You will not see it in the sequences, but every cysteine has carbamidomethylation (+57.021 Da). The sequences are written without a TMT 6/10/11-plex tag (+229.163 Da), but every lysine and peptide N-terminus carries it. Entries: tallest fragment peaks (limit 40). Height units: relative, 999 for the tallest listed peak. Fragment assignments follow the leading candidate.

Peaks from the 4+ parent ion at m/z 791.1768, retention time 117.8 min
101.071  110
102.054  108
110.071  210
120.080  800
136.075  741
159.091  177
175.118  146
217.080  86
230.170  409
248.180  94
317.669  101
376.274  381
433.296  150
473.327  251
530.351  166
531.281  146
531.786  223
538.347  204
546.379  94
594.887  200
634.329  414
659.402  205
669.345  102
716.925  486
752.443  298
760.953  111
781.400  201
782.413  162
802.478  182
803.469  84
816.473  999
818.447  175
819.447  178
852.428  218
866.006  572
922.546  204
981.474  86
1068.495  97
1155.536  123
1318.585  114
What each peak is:
175.118,y1
634.329,y5
317.669,y5²⁺
781.400,y6
852.428,y7
981.474,y8
1068.495,y9
1155.536,y10
1318.585,y11
538.347,b5²⁺
594.887,b6²⁺
659.402,b7²⁺
716.925,b8²⁺
752.443,b9²⁺
816.473,b10²⁺
866.006,b11²⁺
922.546,b12²⁺
217.080,int SE
101.071,imm. Q
102.054,imm. E
120.080,imm. F
136.075,imm. Y
230.170,whole tag
Ranking:
#1 LLDKFIEDAQVLYSSEAFPTNFR (99%)
Elemental formula: C141[13C]8H227N31[15N]2O42; Cleavages seen: 15 of 22; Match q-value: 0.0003; Measured neutral mass: 3160.678 Da; Order not shown by the fragments: L1-F5, P19-F22

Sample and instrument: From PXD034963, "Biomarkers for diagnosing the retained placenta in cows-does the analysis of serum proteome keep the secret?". organism=Bos taurus. The sample: material: serum; time: 12-24 h after calving; mixed groups: retained placenta and physiologic puerperium samples plus pooled internal standard. Digestion enzyme: trypsin. The peptides were measured on Q Exactive.